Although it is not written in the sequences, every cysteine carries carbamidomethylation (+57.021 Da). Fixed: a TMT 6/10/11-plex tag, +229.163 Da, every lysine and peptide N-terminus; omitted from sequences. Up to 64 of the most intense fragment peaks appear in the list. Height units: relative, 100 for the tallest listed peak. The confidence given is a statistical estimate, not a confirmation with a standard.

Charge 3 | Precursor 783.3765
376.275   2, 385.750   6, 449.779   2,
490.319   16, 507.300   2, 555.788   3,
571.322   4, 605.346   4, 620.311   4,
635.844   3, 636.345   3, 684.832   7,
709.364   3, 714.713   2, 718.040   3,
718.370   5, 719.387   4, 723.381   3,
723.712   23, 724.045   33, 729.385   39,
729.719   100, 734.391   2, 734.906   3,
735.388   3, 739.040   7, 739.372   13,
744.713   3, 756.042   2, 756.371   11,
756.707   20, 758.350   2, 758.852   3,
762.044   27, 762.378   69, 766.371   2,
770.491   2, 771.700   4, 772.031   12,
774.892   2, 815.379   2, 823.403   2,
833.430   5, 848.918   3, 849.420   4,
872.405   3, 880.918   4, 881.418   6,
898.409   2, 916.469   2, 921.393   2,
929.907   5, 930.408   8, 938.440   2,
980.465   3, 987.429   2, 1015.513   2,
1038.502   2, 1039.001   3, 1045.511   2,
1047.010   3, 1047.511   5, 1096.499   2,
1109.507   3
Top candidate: KNS(ph)QNEEM(ox)NNDNK
Match confidence: 0.99
Mods: phosphorylation on S3 and oxidation on M8
Bond coverage: 8 of 12
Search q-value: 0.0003
Species: Plasmodium falciparum
Order not shown by the fragments: K1-N5
Fragment matches: {"376.275": "y1", "385.750": "b3-H3PO4²⁺", "449.779": "b4-H3PO4²⁺", "490.319": "y2", "555.788": "b5²⁺", "571.322": "b6-H3PO4²⁺", "605.346": "y3", "620.311": "b6²⁺", "635.844": "b7-H3PO4²⁺", "636.345": "b7-H3PO4²⁺ M+1", "684.832": "b7²⁺", "709.364": "b8-H3PO4²⁺", "719.387": "y4", "758.350": "b8²⁺", "758.852": "b8²⁺ M+1", "762.044": "parent-CH4SO³⁺", "762.378": "parent-CH4SO³⁺ M+1", "770.491": "b3-H3PO4", "815.379": "b9²⁺", "823.403": "b10-H3PO4²⁺", "833.430": "y5", "880.918": "b11-H3PO4²⁺", "881.418": "b11-H3PO4²⁺ M+1", "916.469": "y6-CH4SO", "921.393": "b11-NH3²⁺", "929.907": "b11²⁺", "930.408": "b11²⁺ M+1", "980.465": "y6", "1045.511": "y7-CH4SO", "1109.507": "y7"}

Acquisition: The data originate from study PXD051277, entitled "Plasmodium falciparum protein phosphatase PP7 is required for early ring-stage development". Source organism: Plasmodium falciparum 3D7. The sample: strain: 3D7 DiCre PP7-HA:loxP; material: schizonts (saponin-lysed parasite pellet); medium: RPMI 1640 with Albumax II in human erythrocytes; extract: SMOAC phosphopeptide enrichment, basic reversed-phase fractionation; tmt channels: vehicle (DMSO) vs rapamycin-induced PP7 disruption, 5 each; fraction: fraction 4. Digested with trypsin. Instrument = Orbitrap Eclipse; fragmentation = CID.